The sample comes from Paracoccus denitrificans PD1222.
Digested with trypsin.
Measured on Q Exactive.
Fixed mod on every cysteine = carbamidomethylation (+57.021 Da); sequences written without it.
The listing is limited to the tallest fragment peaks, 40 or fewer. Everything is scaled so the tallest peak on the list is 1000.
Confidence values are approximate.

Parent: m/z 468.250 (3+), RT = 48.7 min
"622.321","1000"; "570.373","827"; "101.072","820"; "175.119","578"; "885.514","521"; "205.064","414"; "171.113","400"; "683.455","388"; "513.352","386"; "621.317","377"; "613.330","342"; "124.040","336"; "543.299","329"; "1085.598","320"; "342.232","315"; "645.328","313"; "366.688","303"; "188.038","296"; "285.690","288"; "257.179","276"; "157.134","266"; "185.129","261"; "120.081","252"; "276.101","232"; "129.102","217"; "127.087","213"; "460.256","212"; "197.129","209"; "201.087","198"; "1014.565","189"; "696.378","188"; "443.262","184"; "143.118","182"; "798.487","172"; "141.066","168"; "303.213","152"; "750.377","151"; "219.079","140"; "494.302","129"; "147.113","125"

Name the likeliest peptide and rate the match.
{"IGM[Oxidation]AESDLGPLKR": 0.99}

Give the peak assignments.
570.373: y5; 175.119: y1; 885.514: y8; 205.064: internal GM[Oxidation]; 171.113: b2; 683.455: y6; 513.352: y4; 613.330: y12-CH4SO 2+; 543.299: y10 2+; 1085.598: y10; 342.232: y6 2+; 645.328: y12 2+; 285.690: y5 2+; 257.179: y4 2+; 276.101: internal GM[Oxidation]A; 201.087: internal AE; 1014.565: y9; 443.262: y8 2+; 143.118: a2; 798.487: y7; 303.213: y2; 219.079: internal M[Oxidation]A

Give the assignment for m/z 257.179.
m/z 257.179 is y4 2+: the last 4 residues (PLKR), charge 2+.